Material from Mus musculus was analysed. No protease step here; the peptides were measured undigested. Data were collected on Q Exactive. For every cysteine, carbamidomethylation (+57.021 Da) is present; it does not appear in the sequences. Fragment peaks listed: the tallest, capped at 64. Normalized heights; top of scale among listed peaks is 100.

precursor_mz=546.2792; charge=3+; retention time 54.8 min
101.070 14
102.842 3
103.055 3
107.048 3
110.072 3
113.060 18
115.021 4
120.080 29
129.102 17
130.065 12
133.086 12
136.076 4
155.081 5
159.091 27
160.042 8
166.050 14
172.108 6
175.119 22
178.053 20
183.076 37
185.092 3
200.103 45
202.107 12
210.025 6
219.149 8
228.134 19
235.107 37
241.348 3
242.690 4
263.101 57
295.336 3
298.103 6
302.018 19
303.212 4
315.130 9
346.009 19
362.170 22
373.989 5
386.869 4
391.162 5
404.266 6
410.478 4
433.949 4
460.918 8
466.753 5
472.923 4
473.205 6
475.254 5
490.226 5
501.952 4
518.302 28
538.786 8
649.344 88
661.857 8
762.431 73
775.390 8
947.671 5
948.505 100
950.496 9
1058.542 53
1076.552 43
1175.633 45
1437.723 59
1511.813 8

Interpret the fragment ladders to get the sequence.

A precursor at m/z 546.2792 with charge 3+ means a neutral mass of 1635.816 Da.

The y ladder begins at 19.018 (water plus a proton) and is read from the C-terminus:
y1 175.119: +156.101 = R
y2 303.212: +128.093 = K
y3 404.266: +101.054 = T
y4 518.302: +114.036 = N
y5 649.344: +131.042 = M
y6 762.431: +113.087 = L/I
y7 948.505: +186.074 = W
y8 1076.552: +128.047 = Q
y9 1175.633: +99.081 = V
y11 1437.723: +262.090 = possibly D + F, or M + M (order not shown)
Difference between MH+ and the last y ion: 199.10 = possibly A + Q (order not shown)

The b-ion series, read from the N-terminus, with a start of 1.007 (one proton):
b2 200.103: +199.096 = possibly A + Q (order not shown)
b3 315.130: +115.027 = D

Joining the ladders at b 315.130 and y 1175.633: 147.07 = F

These singly charged ions give only part of the sequence: [gap 199.096]DFVQWLMNTKR. L stands for leucine or isoleucine, which have the same mass.

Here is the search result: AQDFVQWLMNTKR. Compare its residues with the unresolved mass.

AQ weighs 199.096, for the gap of 199.096.
The peptide's calculated mass is 1635.819 Da.

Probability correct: 99%
Assignments:
175.119  y1
303.212  y2
404.266  y3
518.302  y4
649.344  y5
762.431  y6
948.505  y7
1076.552  y8
538.786  y8²⁺
1175.633  y9
661.857  y10²⁺
1437.723  y11
200.103  b2
315.130  b3
1058.542  y8-H2O
183.076  b2-NH3
298.103  b3-NH3
172.108  a2
228.134  VQ internal
235.107  DF-CO internal
263.101  DF internal
362.170  DFV internal
391.162  QDF internal
490.226  QDFV internal
101.070  immonium Q
120.080  immonium F
159.091  immonium W